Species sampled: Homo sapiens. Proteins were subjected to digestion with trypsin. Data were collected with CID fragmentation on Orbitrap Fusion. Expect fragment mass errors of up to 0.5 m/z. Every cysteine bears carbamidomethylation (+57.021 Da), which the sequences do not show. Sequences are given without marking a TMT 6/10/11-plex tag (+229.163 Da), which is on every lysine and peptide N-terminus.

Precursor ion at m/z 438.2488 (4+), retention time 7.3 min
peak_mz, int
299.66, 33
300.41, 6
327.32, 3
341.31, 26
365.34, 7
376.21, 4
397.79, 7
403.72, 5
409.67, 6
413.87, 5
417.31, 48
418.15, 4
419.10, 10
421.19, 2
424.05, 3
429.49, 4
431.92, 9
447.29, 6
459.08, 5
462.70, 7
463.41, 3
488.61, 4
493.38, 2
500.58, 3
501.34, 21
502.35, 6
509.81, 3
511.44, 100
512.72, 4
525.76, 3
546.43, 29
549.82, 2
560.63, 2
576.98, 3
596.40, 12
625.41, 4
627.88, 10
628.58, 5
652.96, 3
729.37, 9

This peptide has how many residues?
It has 12 residues.

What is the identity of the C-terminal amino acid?
It is lysine (K).

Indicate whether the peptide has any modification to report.
No, none to report.

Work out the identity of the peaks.
376.21 [y1 +K] | 511.44 [y7²⁺] | 341.31 [y7³⁺] | 576.98 [y8²⁺ +M] | 625.41 [y9²⁺ +P] | 417.31 [y9³⁺] | 501.34 [b3 +TVA] | 299.66 [b4²⁺ +P] | 729.37 [b5 +M] | 502.35 [b3 13C]

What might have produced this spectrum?
TVAPMPPAQDHK
Conf.: 0.99

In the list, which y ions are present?
y1, y7, y8 and y9.

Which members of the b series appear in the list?
b3, b4 and b5.

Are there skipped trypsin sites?
There are none.